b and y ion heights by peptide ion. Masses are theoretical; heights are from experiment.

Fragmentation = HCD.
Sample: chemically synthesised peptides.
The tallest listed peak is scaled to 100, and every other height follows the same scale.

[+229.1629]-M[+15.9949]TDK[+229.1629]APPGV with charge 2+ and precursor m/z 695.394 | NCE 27
<pre>
(272.1605, 6) = y3
(369.2133, 100) = y4
(377.2056, 9) = b1
(440.2504, 6) = y5
(475.7727, 8) = b4++
(478.2533, 2) = b2
(511.2913, 50) = b5++
(559.8176, 48) = b6++
(593.2802, 36) = b3
(608.3440, 3) = b7++
(636.8547, 15) = b8++
(797.5082, 34) = y6
(912.5352, 5) = y7
(950.5381, 4) = b4
(1013.5829, 5) = y8
(1021.5753, 39) = b5
</pre>

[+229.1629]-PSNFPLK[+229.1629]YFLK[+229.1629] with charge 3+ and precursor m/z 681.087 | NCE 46
<pre>
(327.2230, 3) = b1
(376.2757, 83) = y1
(414.2550, 35) = b2
(489.3598, 48) = y2
(528.2979, 100) = b3
(578.8784, 7) = y5++
(621.8842, 21) = b7++
(635.4204, 4) = y6++
(636.4282, 48) = y3
(675.3663, 75) = b4
(683.9468, 22) = y7++
(703.4158, 11) = b8++
(757.4810, 6) = y8++
(772.4191, 11) = b5
(776.9500, 7) = b9++
(799.4915, 54) = y4
(885.5032, 23) = b6
(1156.7494, 10) = y5
(1269.8335, 3) = y6
(1366.8862, 12) = y7
</pre>

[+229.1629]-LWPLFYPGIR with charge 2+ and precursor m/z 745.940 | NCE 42
<pre>
(175.1190, 34) = y1
(288.2030, 2) = y2
(343.2543, 100) = b1
(345.2245, 2) = y3
(442.2773, 26) = y4
(529.3336, 32) = b2
(605.3406, 6) = y5
(626.3864, 3) = b3
(739.4704, 13) = b4
(752.4090, 6) = y6
(865.4930, 4) = y7
(886.5388, 8) = b5
(962.5458, 29) = y8
(1049.6022, 2) = b6
(1148.6251, 11) = y9
</pre>

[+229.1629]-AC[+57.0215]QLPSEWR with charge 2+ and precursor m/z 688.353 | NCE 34
<pre>
(175.1190, 32) = y1
(301.2073, 20) = b1
(361.1983, 100) = y2
(461.2380, 13) = b2
(490.2408, 2) = y3
(577.2729, 2) = y4
(589.2966, 39) = b3
(674.3256, 21) = y5
(702.3806, 65) = b4
(787.4097, 8) = y6
(799.4333, 1) = b5
(886.4654, 8) = b6
(915.4683, 4) = y7
(1015.5080, 33) = b7
(1075.4989, 11) = y8
(1201.5873, 4) = b8
</pre>

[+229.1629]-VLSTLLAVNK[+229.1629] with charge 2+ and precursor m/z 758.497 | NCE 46
<pre>
(329.2386, 100) = b1
(376.2757, 30) = y1
(387.2578, 4) = y5++
(442.3227, 48) = b2
(490.3187, 35) = y2
(529.3547, 43) = b3
(589.3871, 19) = y3
(594.3817, 3) = y9++
(630.4024, 54) = b4
(660.4242, 19) = y4
(743.4865, 39) = b5
(773.5082, 9) = y5
(856.5705, 23) = b6
(886.5923, 3) = y6
(927.6076, 10) = b7
(987.6400, 1) = y7
(1026.6760, 1) = b8
(1074.6720, 2) = y8
(1187.7561, 1) = y9
</pre>

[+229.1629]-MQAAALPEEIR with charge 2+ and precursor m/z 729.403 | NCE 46
<pre>
(175.1190, 93) = y1
(288.2030, 75) = y2
(322.1741, 2) = y5++
(361.2107, 51) = b1
(417.2456, 16) = y3
(489.2693, 60) = b2
(546.2882, 2) = y4
(560.3064, 68) = b3
(631.3435, 100) = b4
(643.3409, 22) = y5
(702.3806, 77) = b5
(756.4250, 5) = y6
(815.4647, 17) = b6
(827.4622, 5) = y7
(898.4993, 6) = y8
(969.5364, 7) = y9
(1097.5950, 4) = y10
</pre>

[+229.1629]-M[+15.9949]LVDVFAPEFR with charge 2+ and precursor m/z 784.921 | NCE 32
<pre>
(175.1190, 29) = y1
(322.1874, 100) = y2
(377.2056, 20) = b1
(490.2897, 11) = b2
(548.2827, 19) = y4
(589.3581, 10) = b3
(619.3198, 12) = y5
(704.3850, 35) = b4
(766.3882, 17) = y6
(803.4534, 17) = b5
(865.4567, 87) = y7
(950.5219, 12) = b6
(980.4836, 28) = y8
(1021.5590, 24) = b7
(1079.5520, 21) = y9
(1192.6361, 26) = y10
(1247.6543, 13) = b9
(1394.7228, 2) = b10
</pre>

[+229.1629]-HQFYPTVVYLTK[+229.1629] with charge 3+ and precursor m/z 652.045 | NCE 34
<pre>
(248.1475, 6) = b2++
(321.6817, 22) = b3++
(367.2291, 8) = b1
(376.2757, 43) = y1
(403.2133, 35) = b4++
(451.7397, 7) = b5++
(477.3234, 100) = y2
(495.2877, 15) = b2
(502.2636, 29) = b6++
(551.7978, 19) = b7++
(590.4075, 62) = y3
(601.3320, 11) = b8++
(642.3561, 35) = b3
(753.4708, 61) = y4
(805.4194, 60) = b4
(852.5392, 24) = y5
(951.6076, 2) = y6
(1003.5199, 7) = b6
(1052.6553, 2) = y7
(1102.5883, 12) = b7
(1149.7081, 4) = y8
(1201.6567, 9) = b8
</pre>

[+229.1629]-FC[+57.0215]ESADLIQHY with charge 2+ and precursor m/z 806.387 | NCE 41
<pre>
(319.1401, 12) = y2
(377.2386, 7) = b1
(537.2693, 7) = b2
(666.3119, 12) = b3
(753.3439, 10) = b4
(824.3810, 7) = b5
(939.4080, 100) = b6
(1052.4921, 19) = b7
(1165.5760, 4) = b8
</pre>

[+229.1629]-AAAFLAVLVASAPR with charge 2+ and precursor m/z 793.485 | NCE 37
<pre>
(175.1190, 20) = y1
(272.1717, 34) = y2
(301.2073, 82) = b1
(343.2088, 12) = y3
(372.2444, 80) = b2
(430.2408, 12) = y4
(443.2816, 100) = b3
(501.2780, 19) = y5
(590.3500, 77) = b4
(600.3464, 23) = y6
(703.4340, 57) = b5
(713.4304, 30) = y7
(774.4711, 92) = b6
(812.4988, 31) = y8
(873.5396, 82) = b7
(883.5359, 66) = y9
(986.6236, 45) = b8
(996.6201, 58) = y10
(1085.6920, 27) = b9
(1143.6885, 51) = y11
(1156.7291, 16) = b10
(1214.7256, 57) = y12
(1285.7627, 68) = y13
</pre>

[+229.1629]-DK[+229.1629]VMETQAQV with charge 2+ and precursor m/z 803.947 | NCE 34
<pre>
(118.0863, 2) = y1
(246.1448, 7) = y2
(317.1819, 3) = y3
(345.1971, 18) = b1
(531.3069, 57) = b5++
(581.8307, 44) = b6++
(631.8524, 53) = y9++
(645.8600, 100) = b7++
(681.3786, 47) = b8++
(702.4550, 10) = b2
(745.4079, 18) = b9++
(801.5234, 9) = b3
(932.5640, 8) = b4
(1061.6066, 12) = b5
(1162.6542, 8) = b6
(1290.7128, 7) = b7
(1361.7499, 5) = b8
</pre>

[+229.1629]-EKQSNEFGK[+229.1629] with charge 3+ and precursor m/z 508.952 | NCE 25
<pre>
(244.1575, 4) = b2++
(290.6864, 10) = y3++
(308.1868, 8) = b3++
(376.2757, 71) = y1
(408.7243, 9) = b5++
(433.2972, 100) = y2
(473.2456, 41) = b6++
(487.3078, 40) = b2
(546.7798, 6) = b7++
(580.3656, 59) = y3
(615.3663, 14) = b3
(702.3984, 10) = b4
(709.4082, 19) = y4
(816.4413, 6) = b5
(823.4511, 8) = y5
(945.4839, 6) = b6
</pre>

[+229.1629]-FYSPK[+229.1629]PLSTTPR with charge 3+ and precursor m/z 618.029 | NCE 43
<pre>
(175.1190, 40) = y1
(272.1717, 36) = y2
(373.2194, 8) = y3
(377.2386, 72) = b1
(474.2671, 7) = y4
(540.3019, 45) = b2
(541.3259, 100) = b5++
(561.2991, 14) = y5
(564.8505, 3) = y8++
(589.8524, 2) = b6++
(613.3770, 34) = y9++
(627.3340, 45) = b3
(646.3943, 15) = b7++
(656.8929, 19) = y10++
(674.3832, 7) = y6
(689.9104, 16) = b8++
(738.4246, 16) = y11++
(740.4342, 10) = b9++
(771.4359, 55) = y7
(790.9581, 3) = b10++
(839.4844, 9) = b11++
(1128.6938, 2) = y8
(1225.7466, 11) = y9
(1312.7786, 5) = y10
(1475.8419, 2) = y11
</pre>

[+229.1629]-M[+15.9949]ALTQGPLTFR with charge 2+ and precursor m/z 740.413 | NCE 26
<pre>
(175.1190, 64) = y1
(322.1874, 18) = y2
(377.2056, 58) = b1
(423.2350, 13) = y3
(448.2427, 35) = b2
(561.3268, 50) = b3
(633.3719, 21) = y5
(662.3745, 26) = b4
(690.3933, 60) = y6
(790.4330, 32) = b5
(818.4519, 42) = y7
(847.4545, 38) = b6
(919.4996, 74) = y8
(1032.5836, 61) = y9
(1057.5913, 26) = b8
(1103.6207, 100) = y10
(1158.6390, 18) = b9
(1305.7074, 16) = b10
</pre>